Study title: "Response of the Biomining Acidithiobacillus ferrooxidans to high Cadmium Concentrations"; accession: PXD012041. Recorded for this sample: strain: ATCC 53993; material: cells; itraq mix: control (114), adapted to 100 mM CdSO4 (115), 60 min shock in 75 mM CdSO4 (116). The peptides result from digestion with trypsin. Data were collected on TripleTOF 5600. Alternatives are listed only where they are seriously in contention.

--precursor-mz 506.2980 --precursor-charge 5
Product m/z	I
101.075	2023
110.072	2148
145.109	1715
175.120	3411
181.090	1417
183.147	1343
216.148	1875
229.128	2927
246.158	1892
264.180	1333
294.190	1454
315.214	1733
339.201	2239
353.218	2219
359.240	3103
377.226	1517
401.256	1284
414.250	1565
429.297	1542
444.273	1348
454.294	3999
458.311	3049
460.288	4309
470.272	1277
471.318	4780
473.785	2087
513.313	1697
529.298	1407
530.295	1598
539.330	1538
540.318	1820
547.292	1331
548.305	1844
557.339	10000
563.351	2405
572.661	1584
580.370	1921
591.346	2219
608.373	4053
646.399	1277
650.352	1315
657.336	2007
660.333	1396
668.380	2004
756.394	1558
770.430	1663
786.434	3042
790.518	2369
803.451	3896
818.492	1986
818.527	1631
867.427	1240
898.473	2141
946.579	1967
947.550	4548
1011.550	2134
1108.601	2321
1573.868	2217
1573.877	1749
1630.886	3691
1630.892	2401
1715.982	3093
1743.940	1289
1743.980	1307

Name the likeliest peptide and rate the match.
(itraq4)-AVRHPLQIQDRDGIVQPTIAR
Reliability: 99%

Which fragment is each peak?
y1+ = 175.120, y2+ = 246.158, y3+ = 359.240, y4+ = 460.288, y5+ = 557.339, b1+ = 216.148, b2+ = 315.214, b3+ = 471.318, b4+ = 608.373, b5++ = 353.218, b6+ = 818.527, b7+ = 946.579, b7++ = 473.785, b12+ = 1573.868, b13+ = 1630.892, b14+ = 1743.980, y2-NH3+ = 229.128, y5-H2O+ = 539.330, y5-NH3+ = 540.318, y6-NH3+ = 668.380, b3-NH3+ = 454.294, b4-NH3+ = 591.346, a6+ = 790.518, a14+ = 1715.982, internal PLQ = 339.201, immonium H = 110.072, tag ion = 145.109

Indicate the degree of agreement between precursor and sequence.
The calculated m/z is 506.2926, so the error is +10.7 ppm.

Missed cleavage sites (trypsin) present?
Yes, 2; the enzyme did not cut after R3 and R11.

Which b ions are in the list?
b1, b2, b3, b4, b5, b6, b7, b12, b13 and b14.